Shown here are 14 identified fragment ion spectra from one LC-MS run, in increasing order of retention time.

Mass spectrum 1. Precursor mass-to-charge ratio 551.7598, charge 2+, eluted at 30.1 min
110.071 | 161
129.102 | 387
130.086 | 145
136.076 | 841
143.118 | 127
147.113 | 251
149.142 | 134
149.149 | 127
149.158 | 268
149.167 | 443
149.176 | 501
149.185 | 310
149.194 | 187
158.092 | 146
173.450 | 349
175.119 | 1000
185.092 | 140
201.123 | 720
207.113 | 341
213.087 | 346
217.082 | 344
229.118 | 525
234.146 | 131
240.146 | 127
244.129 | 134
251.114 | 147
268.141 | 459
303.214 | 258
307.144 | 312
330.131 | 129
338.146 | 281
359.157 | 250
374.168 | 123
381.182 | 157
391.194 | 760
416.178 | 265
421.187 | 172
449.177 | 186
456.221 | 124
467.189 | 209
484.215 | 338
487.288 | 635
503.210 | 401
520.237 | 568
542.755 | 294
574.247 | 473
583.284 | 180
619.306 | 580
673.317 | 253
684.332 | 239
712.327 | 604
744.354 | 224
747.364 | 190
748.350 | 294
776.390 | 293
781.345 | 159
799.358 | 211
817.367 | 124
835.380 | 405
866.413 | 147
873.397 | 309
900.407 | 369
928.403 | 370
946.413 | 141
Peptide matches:
1. (pyro)-QRSEVESER	99%
Chemical formula: C43H71N15O19; Calculated mass: 1101.5051 Da; Intensity explained: 43%; Order not shown by the fragments: Q1-R2
Annotated peaks: 175.119 y1, 391.194 y3, 712.327 b6, 619.306 y5, 520.237 y4, 268.141 b2, 835.380 y7, 503.210 y4-NH3, 928.403 b8, 900.407 a8, 484.215 b4, 542.755 parent-H2O(2+), 748.350 y6, 338.146 b3-NH3, 684.332 a6, 799.358 b7, 467.189 b4-NH3, 583.284 b5, 781.345 b7-H2O, 251.114 b2-NH3, 158.092 y1-NH3, 240.146 a2, 456.221 a4, 817.367 y7-H2O, 374.168 y3-NH3

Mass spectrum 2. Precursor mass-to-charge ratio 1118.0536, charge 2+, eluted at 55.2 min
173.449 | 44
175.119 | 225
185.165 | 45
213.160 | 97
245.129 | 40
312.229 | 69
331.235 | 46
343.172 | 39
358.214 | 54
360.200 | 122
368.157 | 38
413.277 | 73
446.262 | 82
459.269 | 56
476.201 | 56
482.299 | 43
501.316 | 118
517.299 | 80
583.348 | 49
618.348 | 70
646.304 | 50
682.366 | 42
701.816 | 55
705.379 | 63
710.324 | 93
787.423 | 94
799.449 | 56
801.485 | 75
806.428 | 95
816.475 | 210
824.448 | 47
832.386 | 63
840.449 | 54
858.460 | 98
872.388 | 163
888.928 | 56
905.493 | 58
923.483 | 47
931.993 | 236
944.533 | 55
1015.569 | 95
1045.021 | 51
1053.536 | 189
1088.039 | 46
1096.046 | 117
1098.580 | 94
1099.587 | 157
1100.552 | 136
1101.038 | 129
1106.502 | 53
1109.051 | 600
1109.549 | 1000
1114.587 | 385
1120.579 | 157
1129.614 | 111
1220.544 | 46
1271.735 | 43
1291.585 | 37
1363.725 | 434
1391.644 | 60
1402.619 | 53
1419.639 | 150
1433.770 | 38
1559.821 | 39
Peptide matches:
1. ENETNAGRPHNAQPFLVGGAR	99%
Chemical formula: C94H147N33O31; Calculated mass: 2234.0941 Da; Intensity explained: 64%; Order not shown by the fragments: N2-E3, T4-N5, A6-R8, P9-H10, P14-F15, G18-A20
Annotated peaks: 1109.549 parent-NH3(2+), 1109.051 parent-H2O(2+), 1363.725 y13, 931.993 y18(2+), 175.119 y1, 816.475 y8, 1053.536 y20(2+), 872.388 b8, 1419.639 b13, 360.200 y4, 1129.614 y11, 213.160 int LV, 1015.569 y10, 710.324 b13(2+), 832.386 b15(2+), 1391.644 a13, 888.928 b16(2+), 799.449 y8-NH3, 459.269 y5, 701.816 b13-NH3(2+), 944.533 y9, 358.214 int PFL, 1106.502 b10, 1402.619 b13-NH3, 1045.021 y20-NH3(2+), 923.483 y18-NH3(2+), 824.448 y16(2+), 1220.544 b11, 185.165 int LV-CO, 682.366 y13(2+), 245.129 int PF, 343.172 y4-NH3, 1559.821 y15-NH3, 1291.585 b12

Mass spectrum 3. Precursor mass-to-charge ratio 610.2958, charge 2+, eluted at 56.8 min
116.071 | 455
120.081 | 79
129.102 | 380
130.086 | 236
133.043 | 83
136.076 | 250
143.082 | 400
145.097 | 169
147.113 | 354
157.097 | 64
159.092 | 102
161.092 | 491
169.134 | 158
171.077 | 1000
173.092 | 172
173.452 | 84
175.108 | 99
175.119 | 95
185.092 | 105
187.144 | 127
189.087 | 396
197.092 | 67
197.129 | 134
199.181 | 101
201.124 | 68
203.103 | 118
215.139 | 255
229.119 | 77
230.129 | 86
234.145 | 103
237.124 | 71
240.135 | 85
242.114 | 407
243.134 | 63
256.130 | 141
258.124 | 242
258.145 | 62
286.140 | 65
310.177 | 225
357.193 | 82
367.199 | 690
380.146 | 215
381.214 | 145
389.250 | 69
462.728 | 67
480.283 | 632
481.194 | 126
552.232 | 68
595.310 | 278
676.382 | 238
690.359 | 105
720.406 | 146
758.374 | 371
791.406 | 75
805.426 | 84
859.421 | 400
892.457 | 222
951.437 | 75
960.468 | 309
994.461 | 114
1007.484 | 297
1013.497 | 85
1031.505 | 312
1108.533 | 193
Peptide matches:
1. STATTYDIGYK	99%
Chemical formula: C54H82N12O20; Calculated mass: 1218.5768 Da; Intensity explained: 61%; Order not shown by the fragments: S1-T2
Annotated peaks: 171.077 b2-H2O, 367.199 y3, 480.283 y4, 161.092 a2, 242.114 b3-H2O, 859.421 y7, 189.087 b2, 129.102 y1-H2O, 758.374 y6, 147.113 y1, 1031.505 y9, 960.468 y8, 595.310 y5, 136.076 imm(Y), 130.086 y1-NH3, 310.177 y2, 380.146 int TYD, 173.092 int TA, 145.097 int TA-CO, 481.194 int TTYD, 203.103 int TT, 185.092 int TT-H2O, 175.108 int TT-CO, 1013.497 y9-H2O, 229.119 int DI, 201.124 int DI-CO, 286.140 int DIG

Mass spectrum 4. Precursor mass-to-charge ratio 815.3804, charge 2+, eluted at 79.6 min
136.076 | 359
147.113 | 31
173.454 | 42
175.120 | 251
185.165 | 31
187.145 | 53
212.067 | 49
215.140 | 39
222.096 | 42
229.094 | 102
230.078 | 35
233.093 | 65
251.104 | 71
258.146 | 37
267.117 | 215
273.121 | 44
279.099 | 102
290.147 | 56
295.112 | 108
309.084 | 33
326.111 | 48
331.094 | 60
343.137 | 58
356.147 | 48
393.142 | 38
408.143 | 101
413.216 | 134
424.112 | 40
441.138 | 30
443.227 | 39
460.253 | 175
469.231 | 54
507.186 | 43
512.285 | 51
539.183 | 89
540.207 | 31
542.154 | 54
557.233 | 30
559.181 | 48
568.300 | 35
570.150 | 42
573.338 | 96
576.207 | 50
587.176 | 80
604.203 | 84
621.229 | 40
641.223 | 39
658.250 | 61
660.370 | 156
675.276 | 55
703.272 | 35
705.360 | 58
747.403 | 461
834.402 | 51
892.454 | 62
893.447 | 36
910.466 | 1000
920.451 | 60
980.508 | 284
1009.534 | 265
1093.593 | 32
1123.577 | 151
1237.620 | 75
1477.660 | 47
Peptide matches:
1. YDNNNVYSSLGLDR	99%
Chemical formula: C69H104N20O26; Calculated mass: 1628.7431 Da; Intensity explained: 62%; Order not shown by the fragments: Y1-D2, G11-L12
Annotated peaks: 910.466 y8, 747.403 y7, 136.076 imm(Y), 1009.534 y9, 175.120 y1, 460.253 y4, 660.370 y6, 1123.577 y10, 279.099 b2, 229.094 int NN, 573.338 y5, 604.203 b5-NH3, 1237.620 y11, 251.104 a2, 892.454 y8-H2O, 343.137 int NNN, 290.147 y2, 273.121 y2-NH3, 507.186 b4, 621.229 b5, 443.227 y4-NH3, 393.142 b3, 258.146 int SLG, 893.447 y8-NH3, 703.272 b6-NH3, 230.078 int DN

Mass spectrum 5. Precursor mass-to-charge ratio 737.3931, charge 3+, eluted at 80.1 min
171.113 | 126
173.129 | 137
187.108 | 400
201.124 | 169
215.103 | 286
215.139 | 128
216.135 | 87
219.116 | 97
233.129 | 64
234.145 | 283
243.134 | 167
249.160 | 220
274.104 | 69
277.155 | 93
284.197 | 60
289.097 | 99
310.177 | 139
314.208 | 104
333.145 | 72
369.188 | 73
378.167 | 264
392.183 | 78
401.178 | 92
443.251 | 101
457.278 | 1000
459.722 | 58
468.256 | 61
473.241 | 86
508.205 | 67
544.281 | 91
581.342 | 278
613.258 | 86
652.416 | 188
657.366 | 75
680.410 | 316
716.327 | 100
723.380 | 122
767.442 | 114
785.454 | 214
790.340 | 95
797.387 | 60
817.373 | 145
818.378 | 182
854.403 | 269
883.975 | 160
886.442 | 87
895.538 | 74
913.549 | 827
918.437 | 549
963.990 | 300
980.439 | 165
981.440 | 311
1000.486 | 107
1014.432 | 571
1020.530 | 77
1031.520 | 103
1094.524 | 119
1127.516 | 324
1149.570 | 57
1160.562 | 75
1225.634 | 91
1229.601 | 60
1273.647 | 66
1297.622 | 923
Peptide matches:
1. GLIC(cam)GAIPDREDPRDVLVSK	90%
Chemical formula: C94H160N28O31S; Calculated mass: 2209.1525 Da; Intensity explained: 42%; Order not shown by the fragments: G1-L2, G5-D9, R10-D12, P13-V18, S19-K20
Annotated peaks: 457.278 y8(2+), 1297.622 b12, 913.549 y8, 680.410 int PRDVLV, 963.990 y17(2+), 234.145 y2, 581.342 int PRDVL, 883.975 y16(2+), 215.139 y4-NH3(2+), 171.113 b2, 289.097 int C(cam)GA, 401.178 int DRE, 216.135 y2-H2O, 613.258 int PDRED, 1020.530 y18(2+), 657.366 y11(2+), 895.538 y8-H2O, 369.188 int PDR, 468.256 int PRDV, 284.197 b3
Probably co-isolated: DVYLYTGDAYYK, 2+, precursor 735.84. Ions: 215.103 b2, 310.177 y2, 378.167 b3, 473.241 y3, 544.281 y4, 716.327 y6, 817.373 y7, 980.439 y8

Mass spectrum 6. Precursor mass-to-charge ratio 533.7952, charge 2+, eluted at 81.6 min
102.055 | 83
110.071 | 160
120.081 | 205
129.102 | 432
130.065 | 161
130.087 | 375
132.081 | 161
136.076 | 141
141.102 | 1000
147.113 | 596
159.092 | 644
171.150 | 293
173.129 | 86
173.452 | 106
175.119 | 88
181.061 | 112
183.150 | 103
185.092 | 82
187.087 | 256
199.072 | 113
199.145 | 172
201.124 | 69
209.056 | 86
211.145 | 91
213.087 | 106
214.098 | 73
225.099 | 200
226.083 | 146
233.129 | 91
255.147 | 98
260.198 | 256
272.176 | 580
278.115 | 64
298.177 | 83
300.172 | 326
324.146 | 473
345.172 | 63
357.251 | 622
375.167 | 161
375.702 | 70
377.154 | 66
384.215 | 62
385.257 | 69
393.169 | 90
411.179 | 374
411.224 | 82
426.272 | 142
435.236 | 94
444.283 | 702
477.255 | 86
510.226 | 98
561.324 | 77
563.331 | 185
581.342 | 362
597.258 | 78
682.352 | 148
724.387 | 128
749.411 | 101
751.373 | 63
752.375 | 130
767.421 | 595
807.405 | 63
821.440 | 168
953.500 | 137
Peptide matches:
1. LWWHSPLK	99%
Chemical formula: C54H75N13O10; Calculated mass: 1065.5760 Da; Intensity explained: 62%; Order not shown by the fragments: none
Annotated peaks: 444.283 y4, 159.092 imm(W), 357.251 y3, 147.113 y1, 767.421 y6, 272.176 a2, 324.146 int WH, 129.102 y1-H2O, 130.087 y1-NH3, 411.179 int WHS, 581.342 y5, 300.172 b2, 260.198 y2, 225.099 int HS, 563.331 y5-H2O, 110.071 imm(H), 426.272 y4-H2O, 953.500 y7, 183.150 int PL-CO, 749.411 y6-H2O, 510.226 int WWH, 435.236 int HSPL, 211.145 int PL, 393.169 int WHS-H2O, 477.255 y7(2+), 298.177 int SPL, 185.092 int SP, 597.258 int WWHS, 375.702 y6-NH3(2+), 384.215 y6(2+)

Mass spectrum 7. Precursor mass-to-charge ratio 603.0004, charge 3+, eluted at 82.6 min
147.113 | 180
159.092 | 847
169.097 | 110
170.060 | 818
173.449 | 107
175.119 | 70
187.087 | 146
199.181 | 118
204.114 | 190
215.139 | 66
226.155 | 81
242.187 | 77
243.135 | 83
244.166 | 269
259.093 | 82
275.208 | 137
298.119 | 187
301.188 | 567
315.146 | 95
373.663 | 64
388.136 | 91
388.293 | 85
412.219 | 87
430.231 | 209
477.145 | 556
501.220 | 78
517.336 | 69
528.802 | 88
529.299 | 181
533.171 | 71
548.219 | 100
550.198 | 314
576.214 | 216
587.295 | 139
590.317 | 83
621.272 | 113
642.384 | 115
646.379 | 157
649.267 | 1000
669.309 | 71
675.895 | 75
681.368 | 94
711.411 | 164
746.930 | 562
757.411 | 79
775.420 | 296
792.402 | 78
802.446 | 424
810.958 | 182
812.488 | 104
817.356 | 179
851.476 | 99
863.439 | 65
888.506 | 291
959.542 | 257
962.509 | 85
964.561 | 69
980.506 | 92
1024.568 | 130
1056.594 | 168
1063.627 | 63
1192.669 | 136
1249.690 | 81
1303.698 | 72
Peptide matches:
1. WQAAGRLPDAVIVEGPK	99%
Chemical formula: C82H131N23O23; Calculated mass: 1805.9788 Da; Intensity explained: 37%; Order not shown by the fragments: G5-L7, P8-D9, A10-V11
Annotated peaks: 159.092 imm(W), 301.188 y3, 746.930 y15(2+), 802.446 y16-NH3(2+), 244.166 y2, 430.231 y4, 298.119 b2-NH3, 810.958 y16(2+), 529.299 y5, 147.113 y1, 711.411 y14(2+), 1024.568 y10, 642.384 y6, 812.488 y8, 315.146 b2, 412.219 y4-H2O, 226.155 y2-H2O, 675.895 y13(2+)

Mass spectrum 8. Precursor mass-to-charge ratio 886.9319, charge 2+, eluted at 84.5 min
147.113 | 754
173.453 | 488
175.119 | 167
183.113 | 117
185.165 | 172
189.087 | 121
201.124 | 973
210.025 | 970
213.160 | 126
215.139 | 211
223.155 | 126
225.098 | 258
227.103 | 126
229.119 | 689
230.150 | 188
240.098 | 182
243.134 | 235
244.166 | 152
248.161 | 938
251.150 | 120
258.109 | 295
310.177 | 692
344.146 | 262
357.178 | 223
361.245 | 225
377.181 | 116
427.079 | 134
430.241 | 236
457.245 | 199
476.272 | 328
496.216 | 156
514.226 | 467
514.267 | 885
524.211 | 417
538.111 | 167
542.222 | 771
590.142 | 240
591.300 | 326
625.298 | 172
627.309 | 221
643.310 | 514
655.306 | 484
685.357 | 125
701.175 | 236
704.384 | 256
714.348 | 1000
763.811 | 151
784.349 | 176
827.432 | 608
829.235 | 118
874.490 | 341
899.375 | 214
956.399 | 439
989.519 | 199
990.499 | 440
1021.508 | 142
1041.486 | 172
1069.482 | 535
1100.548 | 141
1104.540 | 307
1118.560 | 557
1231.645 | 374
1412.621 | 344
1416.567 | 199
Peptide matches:
1. TSESHIEDGIIDDITK	99%
Chemical formula: C74H121N19O31; Calculated mass: 1771.8476 Da; Intensity explained: 43%; Order not shown by the fragments: T1-S2, E3-H5
Annotated peaks: 248.161 y2, 542.222 b5, 147.113 y1, 1118.560 y10, 1069.482 b10, 655.306 b6, 514.226 a5, 956.399 b9, 524.211 b5-H2O, 1231.645 y11, 1412.621 b13, 874.490 y8, 476.272 y4, 591.300 y5, 344.146 int IDD, 704.384 y6, 361.245 y3, 627.309 a6, 899.375 b8, 989.519 y9, 230.150 y2-H2O, 784.349 b7, 1041.486 a10, 1100.548 y10-H2O, 189.087 b2

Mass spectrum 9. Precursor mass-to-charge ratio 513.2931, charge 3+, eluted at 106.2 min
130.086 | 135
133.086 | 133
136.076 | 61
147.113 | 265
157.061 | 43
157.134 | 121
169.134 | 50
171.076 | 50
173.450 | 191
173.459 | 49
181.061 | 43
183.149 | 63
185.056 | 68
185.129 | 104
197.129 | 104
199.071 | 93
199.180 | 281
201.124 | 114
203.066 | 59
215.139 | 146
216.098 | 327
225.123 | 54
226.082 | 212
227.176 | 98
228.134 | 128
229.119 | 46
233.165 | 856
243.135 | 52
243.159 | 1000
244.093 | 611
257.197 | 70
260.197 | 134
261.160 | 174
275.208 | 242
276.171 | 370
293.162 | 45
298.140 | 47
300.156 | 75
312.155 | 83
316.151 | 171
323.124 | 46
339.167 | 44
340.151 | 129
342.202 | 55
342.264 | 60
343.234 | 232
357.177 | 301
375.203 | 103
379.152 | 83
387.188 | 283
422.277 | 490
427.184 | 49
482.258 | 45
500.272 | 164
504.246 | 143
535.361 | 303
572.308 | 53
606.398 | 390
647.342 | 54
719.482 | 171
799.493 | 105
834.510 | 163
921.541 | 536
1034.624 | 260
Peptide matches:
1. FLNEISDLAIFKK	99%
Chemical formula: C73H116N16O20; Calculated mass: 1536.8552 Da; Intensity explained: 47%; Order not shown by the fragments: F1-L2
Annotated peaks: 233.165 a2, 921.541 y8, 422.277 y3, 606.398 y5, 535.361 y4, 357.177 int LNE, 387.188 int SDLA, 147.113 y1, 1034.624 y9, 275.208 y2, 261.160 b2, 316.151 int ISD, 719.482 y6, 834.510 y7, 504.246 b4, 130.086 y1-NH3, 375.203 b3, 300.156 int DLA, 257.197 y2-H2O, 298.140 int ISD-H2O, 339.167 int LNE-H2O

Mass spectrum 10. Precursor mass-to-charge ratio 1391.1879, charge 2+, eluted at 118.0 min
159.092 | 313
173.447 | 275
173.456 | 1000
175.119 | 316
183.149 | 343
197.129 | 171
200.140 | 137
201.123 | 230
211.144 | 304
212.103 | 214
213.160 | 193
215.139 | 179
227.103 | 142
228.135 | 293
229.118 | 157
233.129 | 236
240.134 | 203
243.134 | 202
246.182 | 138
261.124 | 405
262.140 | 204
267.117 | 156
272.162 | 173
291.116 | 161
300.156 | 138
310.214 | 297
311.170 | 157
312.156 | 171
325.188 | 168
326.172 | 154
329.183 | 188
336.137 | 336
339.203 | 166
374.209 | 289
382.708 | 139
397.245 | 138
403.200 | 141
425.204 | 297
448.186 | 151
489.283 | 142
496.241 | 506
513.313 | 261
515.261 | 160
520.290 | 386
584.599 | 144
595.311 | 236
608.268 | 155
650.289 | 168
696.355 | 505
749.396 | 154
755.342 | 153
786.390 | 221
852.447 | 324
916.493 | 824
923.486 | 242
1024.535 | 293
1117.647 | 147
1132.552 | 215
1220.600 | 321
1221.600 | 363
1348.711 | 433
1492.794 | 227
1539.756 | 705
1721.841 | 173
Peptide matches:
1. GFMIGTTSNFVDYPNITAGVTVAYDK	90%
Chemical formula: C126H189N29O40S; Calculated mass: 2780.3367 Da; Intensity explained: 27%; Order not shown by the fragments: G1-M3, I4-Y13, P14-I16, G19-V20, D25-K26
Annotated peaks: 496.241 y4, 696.355 y6, 1348.711 y13, 336.137 b3, 852.447 y8, 425.204 y3, 228.135 int AGV, 1024.535 y10, 923.486 y9, 595.311 y5, 262.140 y2, 329.183 int NIT, 272.162 int IGT, 325.188 int PNI, 311.170 int NIT-H2O, 403.200 int MIGT

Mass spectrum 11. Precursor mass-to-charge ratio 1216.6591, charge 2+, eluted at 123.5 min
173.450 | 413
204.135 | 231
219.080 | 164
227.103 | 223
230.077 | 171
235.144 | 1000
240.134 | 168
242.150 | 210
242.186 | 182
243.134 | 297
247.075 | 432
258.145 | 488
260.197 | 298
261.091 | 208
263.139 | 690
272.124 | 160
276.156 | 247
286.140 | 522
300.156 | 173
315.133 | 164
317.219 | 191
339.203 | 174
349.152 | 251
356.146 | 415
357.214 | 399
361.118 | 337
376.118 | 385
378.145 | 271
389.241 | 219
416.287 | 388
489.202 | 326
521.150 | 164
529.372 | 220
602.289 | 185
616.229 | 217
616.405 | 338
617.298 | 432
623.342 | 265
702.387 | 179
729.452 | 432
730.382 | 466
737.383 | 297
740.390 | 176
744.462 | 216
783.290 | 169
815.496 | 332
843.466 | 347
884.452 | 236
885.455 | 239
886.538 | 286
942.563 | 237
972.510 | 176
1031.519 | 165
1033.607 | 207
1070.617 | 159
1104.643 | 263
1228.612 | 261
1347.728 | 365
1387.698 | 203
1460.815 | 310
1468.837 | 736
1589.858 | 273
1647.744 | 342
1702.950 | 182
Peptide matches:
1. LKDMELIELNEAFAAQSLGVIK	99%
Chemical formula: C109H182N26O34S; Calculated mass: 2431.3032 Da; Intensity explained: 40%; Order not shown by the fragments: L1-K2, M4-E5, N10-E11, G19-V20, I21-K22
Annotated peaks: 258.145 int SLG, 730.382 b6, 617.298 b5, 357.214 b3, 416.287 y4, 376.118 int DME, 1347.728 y13, 843.466 b7, 616.405 y6, 815.496 y8, 489.202 int DMEL, 1460.815 y14, 260.197 y2, 886.538 y9, 1589.858 y15, 1104.643 y11, 529.372 y5, 744.462 y7, 1033.607 y10, 242.186 b2, 1702.950 y16, 702.387 a6, 972.510 b8, 339.203 b3-H2O, 240.134 int SLG-H2O, 315.133 int NEA

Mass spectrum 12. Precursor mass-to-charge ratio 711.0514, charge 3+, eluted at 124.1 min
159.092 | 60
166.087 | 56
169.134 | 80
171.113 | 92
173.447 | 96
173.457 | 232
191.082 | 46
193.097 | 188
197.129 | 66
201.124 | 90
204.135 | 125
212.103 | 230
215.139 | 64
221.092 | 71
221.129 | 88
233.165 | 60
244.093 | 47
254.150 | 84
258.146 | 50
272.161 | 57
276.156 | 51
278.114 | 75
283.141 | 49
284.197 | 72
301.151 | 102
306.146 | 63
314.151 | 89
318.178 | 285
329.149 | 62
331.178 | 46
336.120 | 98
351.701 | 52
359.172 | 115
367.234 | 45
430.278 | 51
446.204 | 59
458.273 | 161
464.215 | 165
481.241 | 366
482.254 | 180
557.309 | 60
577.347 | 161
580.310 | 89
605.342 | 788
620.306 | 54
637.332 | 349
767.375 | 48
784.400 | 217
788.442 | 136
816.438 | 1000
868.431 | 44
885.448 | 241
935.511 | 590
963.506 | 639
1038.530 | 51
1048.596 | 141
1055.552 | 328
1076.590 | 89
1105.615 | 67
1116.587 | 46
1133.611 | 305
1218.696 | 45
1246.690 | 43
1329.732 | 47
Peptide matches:
1. RSTIFPNFIGLTFGVYNGK	99%
Chemical formula: C101H151N25O26; Calculated mass: 2130.1262 Da; Intensity explained: 83%; Order not shown by the fragments: R1-I4, G18-K19
Annotated peaks: 816.438 b7, 605.342 b5, 963.506 b8, 935.511 a8, 481.241 y4, 637.332 y6, 1055.552 y10, 1133.611 b10, 318.178 y3, 885.448 y8, 212.103 int PN, 784.400 y7, 482.254 b8(2+), 464.215 y4-NH3, 458.273 b4, 577.347 a5, 1048.596 a9, 788.442 a7, 204.135 y2, 359.172 int FPN, 301.151 y3-NH3, 171.113 int IG, 1076.590 b9, 580.310 y5, 221.129 b4-NH3(2+), 254.150 int GLT-H2O, 278.114 int YN, 284.197 int IGL, 1105.615 a10, 197.129 int TI-H2O, 215.139 int TI, 306.146 int TFG, 272.161 int GLT, 620.306 y6-NH3, 351.701 b6(2+), 1038.530 y10-NH3, 430.278 a4, 767.375 y7-NH3, 1329.732 b12-H2O, 1116.587 b10-NH3, 1218.696 a11, 1246.690 b11

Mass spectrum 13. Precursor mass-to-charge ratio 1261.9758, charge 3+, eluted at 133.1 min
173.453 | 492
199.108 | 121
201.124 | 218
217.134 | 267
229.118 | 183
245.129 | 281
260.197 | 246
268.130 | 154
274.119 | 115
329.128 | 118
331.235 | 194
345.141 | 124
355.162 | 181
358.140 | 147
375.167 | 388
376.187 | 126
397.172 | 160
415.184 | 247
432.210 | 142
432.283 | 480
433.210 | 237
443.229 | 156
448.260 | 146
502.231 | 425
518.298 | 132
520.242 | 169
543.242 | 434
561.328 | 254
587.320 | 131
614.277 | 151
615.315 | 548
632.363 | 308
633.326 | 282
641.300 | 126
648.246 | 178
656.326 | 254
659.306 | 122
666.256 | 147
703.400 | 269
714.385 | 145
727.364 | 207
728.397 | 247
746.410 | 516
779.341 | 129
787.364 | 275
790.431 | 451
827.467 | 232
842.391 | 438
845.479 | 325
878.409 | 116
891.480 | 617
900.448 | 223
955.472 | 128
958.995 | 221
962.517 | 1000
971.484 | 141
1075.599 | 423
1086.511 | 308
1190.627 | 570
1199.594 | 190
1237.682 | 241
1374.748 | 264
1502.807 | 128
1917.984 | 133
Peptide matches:
1. DLFGSILVFGDC(cam)SVIPFPTSEQLADIATSAAETAIK	99%
Chemical formula: C170H267N39O56S; Calculated mass: 3782.8965 Da; Intensity explained: 66%; Order not shown by the fragments: D1-L2, F9-F17, P18-E21, L23-A24, I35-K36
Annotated peaks: 962.517 y10, 891.480 y9, 1190.627 y12, 615.315 b6-H2O, 746.410 b7, 432.283 y4, 790.431 y8, 543.242 int PTSEQ, 502.231 b5-H2O, 1075.599 y11, 845.479 b8, 632.363 y6, 633.326 b6, 245.129 int PF, 703.400 y7, 217.134 int PF-CO, 1374.748 y14, 561.328 y5, 656.326 int PTSEQL, 728.397 b7-H2O, 415.184 int PTSE, 260.197 y2, 433.210 b4, 827.467 b8-H2O, 958.995 y19(2+), 201.124 a2, 331.235 y3, 229.118 b2, 520.242 b5, 443.229 int PFPT, 1502.807 y15, 376.187 b3, 345.141 int SEQ, 659.306 int PFPTSE, 199.108 int PT

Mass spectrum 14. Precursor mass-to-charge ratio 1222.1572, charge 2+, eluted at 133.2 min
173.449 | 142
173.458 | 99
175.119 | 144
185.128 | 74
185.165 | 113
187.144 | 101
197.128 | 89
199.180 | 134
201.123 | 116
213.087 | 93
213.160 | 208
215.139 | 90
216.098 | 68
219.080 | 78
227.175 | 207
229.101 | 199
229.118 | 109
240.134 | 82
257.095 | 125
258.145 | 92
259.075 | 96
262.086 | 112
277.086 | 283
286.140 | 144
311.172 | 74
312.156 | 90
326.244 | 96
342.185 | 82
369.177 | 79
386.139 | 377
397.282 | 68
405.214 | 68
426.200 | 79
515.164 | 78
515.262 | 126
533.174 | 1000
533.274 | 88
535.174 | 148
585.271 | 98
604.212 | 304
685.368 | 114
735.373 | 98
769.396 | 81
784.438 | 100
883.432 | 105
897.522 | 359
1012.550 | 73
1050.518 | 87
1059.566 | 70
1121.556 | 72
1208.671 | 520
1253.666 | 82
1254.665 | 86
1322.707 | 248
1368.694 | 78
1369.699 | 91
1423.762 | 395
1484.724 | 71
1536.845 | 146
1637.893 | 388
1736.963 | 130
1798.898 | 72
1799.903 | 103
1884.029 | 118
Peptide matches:
1. AGFNGIFVTITNPVDIVTYFVR	99%
Chemical formula: C116H175N27O31; Calculated mass: 2442.2947 Da; Intensity explained: 31%; Order not shown by the fragments: A1-I6, P13-V14, T18-V21
Annotated peaks: 1208.671 y10, 1423.762 y12, 1637.893 y14, 897.522 y7, 1322.707 y11, 1536.845 y13, 175.119 y1, 1736.963 y15, 1884.029 y16, 685.368 y5, 784.438 y6, 312.156 int PVD, 426.200 int NPVD, 311.172 int NPV, 1012.550 y8

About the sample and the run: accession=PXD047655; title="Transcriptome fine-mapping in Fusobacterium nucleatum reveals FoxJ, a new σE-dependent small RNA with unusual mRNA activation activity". Biological source: Fusobacterium nucleatum subsp. nucleatum ATCC 23726. Sample conditions: strain: ATCC 23726; material: cells; genome: NZ_CP028109.1. Peptides were generated by digestion with trypsin. Precursors were fragmented using HCD; instrument: Orbitrap Fusion.